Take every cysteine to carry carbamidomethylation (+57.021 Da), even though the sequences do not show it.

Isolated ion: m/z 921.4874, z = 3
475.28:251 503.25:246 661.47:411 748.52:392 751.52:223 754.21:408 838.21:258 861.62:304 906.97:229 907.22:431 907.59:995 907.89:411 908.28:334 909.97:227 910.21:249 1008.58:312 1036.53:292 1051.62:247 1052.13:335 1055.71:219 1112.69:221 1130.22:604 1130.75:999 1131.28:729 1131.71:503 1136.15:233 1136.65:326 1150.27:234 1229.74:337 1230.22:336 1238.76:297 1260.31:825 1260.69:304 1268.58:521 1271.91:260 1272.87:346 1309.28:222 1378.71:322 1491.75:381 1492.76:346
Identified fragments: y5 = 475.28, y7 +SV = 661.47, y8 +S = 748.52, y9 +L = 861.62, y13 = 1271.91, b10 = 1036.53, b14 = 1378.71, b15 +L = 1491.75, b21^2 = 1051.62, b25^2 = 1229.74, b15 iso1 = 1492.76
Peptide matches:
1. SFVMGDPACAASALLPLSLLSSVGIGTK, 90%
Mass error: +0.3 ppm | Bond coverage: 8 of 27 | Neutral mass: 2761.440 Da

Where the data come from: Biological source: Acidithiobacillus caldus. Sample conditions: material: planktonic cells. The proteins were cleaved with trypsin. Instrument used: LTQ Orbitrap Elite. The fragment scans are low resolution (about ±0.5 m/z).